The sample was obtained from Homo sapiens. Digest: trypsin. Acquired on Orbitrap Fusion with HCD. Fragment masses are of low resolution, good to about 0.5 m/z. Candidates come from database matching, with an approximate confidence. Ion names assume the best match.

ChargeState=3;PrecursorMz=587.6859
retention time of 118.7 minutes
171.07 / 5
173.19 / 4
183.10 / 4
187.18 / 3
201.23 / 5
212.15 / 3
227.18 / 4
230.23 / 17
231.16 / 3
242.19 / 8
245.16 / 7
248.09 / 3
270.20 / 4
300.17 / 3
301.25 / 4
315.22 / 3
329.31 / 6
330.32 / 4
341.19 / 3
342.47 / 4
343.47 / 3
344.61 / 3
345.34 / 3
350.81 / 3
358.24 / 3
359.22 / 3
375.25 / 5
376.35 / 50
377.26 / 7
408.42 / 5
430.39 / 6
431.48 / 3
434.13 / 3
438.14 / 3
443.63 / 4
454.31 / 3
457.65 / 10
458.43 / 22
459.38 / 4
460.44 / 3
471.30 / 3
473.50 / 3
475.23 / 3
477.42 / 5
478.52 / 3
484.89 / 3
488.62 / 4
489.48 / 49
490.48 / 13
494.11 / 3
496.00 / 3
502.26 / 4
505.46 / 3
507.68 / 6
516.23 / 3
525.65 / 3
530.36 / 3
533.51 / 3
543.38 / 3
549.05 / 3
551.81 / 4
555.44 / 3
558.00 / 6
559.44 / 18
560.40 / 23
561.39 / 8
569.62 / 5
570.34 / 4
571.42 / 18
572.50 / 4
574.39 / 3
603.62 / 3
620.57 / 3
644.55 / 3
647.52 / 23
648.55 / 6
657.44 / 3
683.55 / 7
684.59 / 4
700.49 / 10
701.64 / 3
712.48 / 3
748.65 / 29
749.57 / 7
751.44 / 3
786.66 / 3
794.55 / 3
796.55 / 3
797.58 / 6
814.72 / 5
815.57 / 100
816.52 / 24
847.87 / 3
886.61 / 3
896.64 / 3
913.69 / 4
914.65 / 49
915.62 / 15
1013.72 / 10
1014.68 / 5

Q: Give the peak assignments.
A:
m/z 376.35: y1
m/z 489.48: y2
m/z 560.40: y3
m/z 647.52: y4
m/z 748.65: y5
m/z 345.34: b1
m/z 458.43: b2
m/z 571.42: b3
m/z 700.49: b4
m/z 815.57: b5
m/z 914.65: b6
m/z 457.65: b6++
m/z 1013.72: b7
m/z 797.58: b5-H2O
m/z 430.39: a2
m/z 377.26: y1 isotope
m/z 459.38: b2 isotope
m/z 490.48: y2 isotope
m/z 561.39: y3 isotope
m/z 572.50: b3 isotope
m/z 648.55: y4 isotope
m/z 701.64: b4 isotope
m/z 749.57: y5 isotope
m/z 816.52: b5 isotope
m/z 915.62: b6 isotope
m/z 1014.68: b7 isotope

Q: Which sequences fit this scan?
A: [+229.1629]-DILEDVVTSAIK[+229.1629]
How sure: near certain
Could also be: none found

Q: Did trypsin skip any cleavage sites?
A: Missed cleavages: none.